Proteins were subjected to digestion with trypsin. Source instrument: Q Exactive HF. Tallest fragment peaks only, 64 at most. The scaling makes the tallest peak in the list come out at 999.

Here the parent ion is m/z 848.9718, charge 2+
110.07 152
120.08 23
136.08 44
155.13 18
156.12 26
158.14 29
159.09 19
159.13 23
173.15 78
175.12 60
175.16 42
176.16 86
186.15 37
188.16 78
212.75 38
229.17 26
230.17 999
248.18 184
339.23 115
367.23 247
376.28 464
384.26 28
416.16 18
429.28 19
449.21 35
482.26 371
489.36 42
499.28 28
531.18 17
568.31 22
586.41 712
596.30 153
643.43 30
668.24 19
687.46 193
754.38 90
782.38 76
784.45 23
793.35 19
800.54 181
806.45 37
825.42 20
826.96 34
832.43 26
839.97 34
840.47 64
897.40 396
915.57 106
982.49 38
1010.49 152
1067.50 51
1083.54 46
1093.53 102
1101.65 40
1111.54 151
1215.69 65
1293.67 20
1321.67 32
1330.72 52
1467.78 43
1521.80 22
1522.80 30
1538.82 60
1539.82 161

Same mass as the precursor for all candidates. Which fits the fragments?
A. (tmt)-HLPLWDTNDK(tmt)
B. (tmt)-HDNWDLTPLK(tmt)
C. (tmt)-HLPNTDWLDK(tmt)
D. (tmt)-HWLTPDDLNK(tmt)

(tmt)-HDNWDLTPLK(tmt), candidate B.

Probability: 99%
Identified fragments: 110.07 is H immonium, 159.09 is W immonium, 230.17 is intact tag, 339.23 is a1, 367.23 is b1, 376.28 is y1, 416.16 is int. DNW, 449.21 is b5²⁺, 482.26 is b2, 489.36 is y2, 531.18 is int. DNWD, 568.31 is a3, 586.41 is y3, 596.30 is b3, 687.46 is y4, 754.38 is a4, 782.38 is b4, 800.54 is y5, 839.97 is precursor-H2O²⁺, 840.47 is precursor-NH3²⁺, 897.40 is b5, 915.57 is y6, 982.49 is a6, 1010.49 is b6, 1083.54 is a7, 1093.53 is b7-H2O, 1101.65 is y7, 1111.54 is b7, 1215.69 is y8, 1293.67 is a9, 1321.67 is b9, 1330.72 is y9